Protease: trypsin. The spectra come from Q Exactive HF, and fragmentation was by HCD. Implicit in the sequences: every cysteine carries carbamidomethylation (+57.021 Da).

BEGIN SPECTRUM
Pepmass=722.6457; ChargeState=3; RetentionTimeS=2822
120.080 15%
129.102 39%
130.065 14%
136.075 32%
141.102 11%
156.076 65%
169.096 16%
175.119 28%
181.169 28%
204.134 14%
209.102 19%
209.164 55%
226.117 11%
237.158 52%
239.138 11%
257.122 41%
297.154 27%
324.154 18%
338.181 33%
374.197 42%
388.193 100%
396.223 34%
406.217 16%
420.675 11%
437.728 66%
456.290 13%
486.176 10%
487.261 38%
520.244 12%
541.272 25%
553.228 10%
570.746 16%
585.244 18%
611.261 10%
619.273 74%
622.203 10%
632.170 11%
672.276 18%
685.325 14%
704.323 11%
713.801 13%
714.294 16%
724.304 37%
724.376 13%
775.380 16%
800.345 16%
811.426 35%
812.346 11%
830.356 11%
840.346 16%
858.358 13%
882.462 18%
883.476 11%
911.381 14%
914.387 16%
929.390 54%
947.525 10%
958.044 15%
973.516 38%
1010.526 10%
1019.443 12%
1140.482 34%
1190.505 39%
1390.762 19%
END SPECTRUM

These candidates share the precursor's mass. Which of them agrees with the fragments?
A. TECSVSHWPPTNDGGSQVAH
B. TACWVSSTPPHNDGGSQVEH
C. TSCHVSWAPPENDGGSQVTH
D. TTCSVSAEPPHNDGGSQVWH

Option C. A count of matched b and y ions gives 2 for A, 1 for B, 13 for C and 1 for D.

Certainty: very strong
Peak assignments:
156.076 → y1+
257.122 → y2+
324.154 → int(PPE)
338.181 → y3-H2O+
420.675 → b7-H2O++
486.176 → b4+
570.746 → y11++
585.244 → b5+
619.273 → y12++
672.276 → b6+
685.325 → y7+
800.345 → y8+
830.356 → a7+
840.346 → b7-H2O+
858.358 → b7+
911.381 → b8-H2O+
914.387 → y9+
929.390 → b8+
1140.482 → y11+